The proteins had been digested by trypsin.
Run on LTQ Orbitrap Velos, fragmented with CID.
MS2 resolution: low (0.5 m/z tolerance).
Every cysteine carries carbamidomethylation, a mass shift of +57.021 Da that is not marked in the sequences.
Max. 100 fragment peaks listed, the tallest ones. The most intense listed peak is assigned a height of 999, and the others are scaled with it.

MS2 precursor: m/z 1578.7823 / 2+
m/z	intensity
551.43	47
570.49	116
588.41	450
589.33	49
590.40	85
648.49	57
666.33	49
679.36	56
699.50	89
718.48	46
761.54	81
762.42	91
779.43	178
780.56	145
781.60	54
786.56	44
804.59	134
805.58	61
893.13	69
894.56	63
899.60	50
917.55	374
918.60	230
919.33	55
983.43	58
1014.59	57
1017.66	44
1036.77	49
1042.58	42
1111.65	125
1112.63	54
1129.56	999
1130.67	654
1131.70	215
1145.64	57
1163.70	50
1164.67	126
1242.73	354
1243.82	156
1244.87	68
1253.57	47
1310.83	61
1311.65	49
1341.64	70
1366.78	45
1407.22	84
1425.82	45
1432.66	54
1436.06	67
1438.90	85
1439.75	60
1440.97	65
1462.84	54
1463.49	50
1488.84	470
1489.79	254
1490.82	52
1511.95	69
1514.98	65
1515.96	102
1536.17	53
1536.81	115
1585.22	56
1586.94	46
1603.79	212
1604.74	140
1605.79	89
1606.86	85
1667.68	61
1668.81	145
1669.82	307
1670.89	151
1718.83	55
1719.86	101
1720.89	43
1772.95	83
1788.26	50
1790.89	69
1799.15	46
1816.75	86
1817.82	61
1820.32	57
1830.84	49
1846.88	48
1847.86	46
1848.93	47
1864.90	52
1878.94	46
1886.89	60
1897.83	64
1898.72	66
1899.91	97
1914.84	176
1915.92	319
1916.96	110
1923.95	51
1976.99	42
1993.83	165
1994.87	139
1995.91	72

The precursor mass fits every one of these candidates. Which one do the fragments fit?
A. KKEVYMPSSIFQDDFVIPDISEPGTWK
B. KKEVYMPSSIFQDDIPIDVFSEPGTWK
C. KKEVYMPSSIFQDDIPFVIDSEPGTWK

Candidate A, KKEVYMPSSIFQDDFVIPDISEPGTWK. Matched b and y ions by option: 20 for A, 15 for B and 17 for C.

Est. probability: 99%
Interpreted peaks:
588.41,y5
589.33,y5 M+1
648.49,b5
699.50,y6-18
761.54,b6-18
762.42,b6-17
779.43,b6
804.59,y7
805.58,y7 M+1
917.55,y8
918.60,y8 M+1
1111.65,y10-18 or b19-18^2
1129.56,y10
1130.67,y10 M+1
1145.64,b10-18
1163.70,b10
1242.73,y11
1243.82,y11 M+1
1310.83,b11
1311.65,b11 M+1
1341.64,y12
1438.90,b12
1439.75,b12 M+1
1488.84,y13
1489.79,y13 M+1
1514.98,y26^2
1536.81,b13-17
1586.94,y14-17
1603.79,y14
1604.74,y14 M+1
1668.81,b14
1718.83,y15
1846.88,y16
1847.86,y16 M+1
1897.83,b16-17
1898.72,b16-17 M+1
1914.84,b16
1976.99,y17-17
1993.83,y17
1994.87,y17 M+1